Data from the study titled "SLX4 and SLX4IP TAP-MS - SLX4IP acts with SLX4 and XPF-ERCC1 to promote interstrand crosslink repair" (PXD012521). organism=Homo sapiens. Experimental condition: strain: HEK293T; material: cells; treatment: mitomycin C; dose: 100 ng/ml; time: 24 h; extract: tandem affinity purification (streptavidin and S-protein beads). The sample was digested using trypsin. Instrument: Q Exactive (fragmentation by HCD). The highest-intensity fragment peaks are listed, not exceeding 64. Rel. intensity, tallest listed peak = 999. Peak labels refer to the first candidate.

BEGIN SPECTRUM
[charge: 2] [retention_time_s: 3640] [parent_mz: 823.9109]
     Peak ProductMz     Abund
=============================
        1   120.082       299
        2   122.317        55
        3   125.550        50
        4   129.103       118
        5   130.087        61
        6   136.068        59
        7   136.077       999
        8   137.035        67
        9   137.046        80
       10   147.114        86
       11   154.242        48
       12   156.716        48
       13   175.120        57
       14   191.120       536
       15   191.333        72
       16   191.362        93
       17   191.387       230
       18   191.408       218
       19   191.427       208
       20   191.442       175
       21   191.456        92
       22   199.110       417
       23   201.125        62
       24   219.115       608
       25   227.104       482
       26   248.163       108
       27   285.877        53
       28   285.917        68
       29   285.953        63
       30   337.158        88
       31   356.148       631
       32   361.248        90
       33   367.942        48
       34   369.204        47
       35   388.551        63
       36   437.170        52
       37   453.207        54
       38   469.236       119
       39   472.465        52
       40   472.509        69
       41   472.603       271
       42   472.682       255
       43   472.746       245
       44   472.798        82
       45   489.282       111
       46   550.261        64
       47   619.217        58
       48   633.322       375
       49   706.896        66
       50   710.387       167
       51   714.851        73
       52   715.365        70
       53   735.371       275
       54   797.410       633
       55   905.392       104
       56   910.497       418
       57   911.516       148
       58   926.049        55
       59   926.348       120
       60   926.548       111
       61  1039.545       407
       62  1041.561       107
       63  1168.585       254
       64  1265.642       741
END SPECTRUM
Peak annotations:
F immonium 120.082
y1-H2O 129.103
y1-NH3 130.087
Y immonium 136.077
y1 147.114
a2 191.120
PE-CO internal 199.110
IS internal 201.125
b2 219.115
PE internal 227.104
y2 248.163
PEE internal 356.148
y3 361.248
SSM[+31.9898]V internal 437.170
PEEI internal 469.236
y11^2+ 633.322
y6 710.387
y12^2+ 714.851
y7 797.410
y8 910.497
y9 1039.545
y10 1168.585
y11 1265.642
Peptide: AFYPEEISSM[+31.9898]VLTK
Confidence: 0.90
PTMs: dioxidation on M10 | Theoretical neutral mass: 1645.7909 Da | Explained intensity: 64% | Bond coverage: 10 of 13 | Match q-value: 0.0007 | Stretches of unproven order: A1-F2, S9-V11